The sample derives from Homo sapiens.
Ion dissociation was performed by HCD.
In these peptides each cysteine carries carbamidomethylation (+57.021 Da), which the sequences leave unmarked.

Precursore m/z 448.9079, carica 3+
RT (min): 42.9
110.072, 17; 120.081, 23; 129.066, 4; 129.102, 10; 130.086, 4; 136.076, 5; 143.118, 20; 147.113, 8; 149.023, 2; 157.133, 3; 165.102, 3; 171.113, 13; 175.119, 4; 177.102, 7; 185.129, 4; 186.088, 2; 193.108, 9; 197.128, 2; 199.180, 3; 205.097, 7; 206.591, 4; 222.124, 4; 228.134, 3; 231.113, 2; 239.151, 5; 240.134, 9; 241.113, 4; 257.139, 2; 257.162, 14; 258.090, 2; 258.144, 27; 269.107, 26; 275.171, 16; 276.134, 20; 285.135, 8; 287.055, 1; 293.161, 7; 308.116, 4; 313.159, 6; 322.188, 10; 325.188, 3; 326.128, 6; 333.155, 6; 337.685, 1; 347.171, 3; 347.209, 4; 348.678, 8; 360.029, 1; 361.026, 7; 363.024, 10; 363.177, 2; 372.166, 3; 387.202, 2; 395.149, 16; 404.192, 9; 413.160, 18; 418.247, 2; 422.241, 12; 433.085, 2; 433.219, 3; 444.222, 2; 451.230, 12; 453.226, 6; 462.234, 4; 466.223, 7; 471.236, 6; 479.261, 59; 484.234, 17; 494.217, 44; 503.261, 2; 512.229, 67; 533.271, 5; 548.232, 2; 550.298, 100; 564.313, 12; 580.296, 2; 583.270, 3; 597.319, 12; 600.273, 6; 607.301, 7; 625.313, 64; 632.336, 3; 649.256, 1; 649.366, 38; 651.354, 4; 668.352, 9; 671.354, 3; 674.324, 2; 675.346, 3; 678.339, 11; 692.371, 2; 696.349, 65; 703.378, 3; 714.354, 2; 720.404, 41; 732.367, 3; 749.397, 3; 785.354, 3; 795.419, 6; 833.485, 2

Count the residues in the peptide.
Peptide length = 13 residues.

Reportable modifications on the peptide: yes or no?
No, there is none to report.

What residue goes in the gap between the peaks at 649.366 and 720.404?
Difference 71.038, in line with alanine (A) (residue mass 71.037).

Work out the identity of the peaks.
y1 = 147.113; y2 = 275.171; y3 = 422.241; y4 = 479.261; y4++ = 240.134; y5 = 550.298; y6 = 649.366; y6++ = 325.188; y7 = 720.404; y8 = 833.485; b2 = 269.107; b3 = 326.128; b4 = 413.160; b5 = 512.229; b6 = 625.313; b6++ = 313.159; b7 = 696.349; b7++ = 348.678; b8 = 795.419; y1-H2O = 129.102; y1-NH3 = 130.086; y2-H2O = 257.162; y2-NH3 = 258.144; y5-NH3 = 533.271; y6-NH3 = 632.336; y7-NH3 = 703.378; b3-H2O = 308.116; b4-H2O = 395.149; b5-H2O = 494.217; b6-H2O = 607.301; b7-H2O = 678.339; a2 = 241.113; a5 = 484.234; a6 = 597.319; a7 = 668.352; internal AG = 129.066; internal AV-CO = 143.118; internal LA-CO = 157.133; internal AV = 171.113; internal GF-CO = 177.102; internal LA = 185.129; internal GF = 205.097; internal VAG = 228.134; internal FQ = 276.134; internal GFQ = 333.155; internal AGFQ = 404.192; immonium H = 110.072; immonium F = 120.081

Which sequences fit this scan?
HMGSVLAVAGFQK - 99%

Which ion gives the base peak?
The signal at m/z 550.298 is annotated y5: the last 5 residues (AGFQK), charge 1+.

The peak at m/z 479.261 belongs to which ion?
m/z 479.261 represents y4, namely the last 4 residues (GFQK), charge 1+.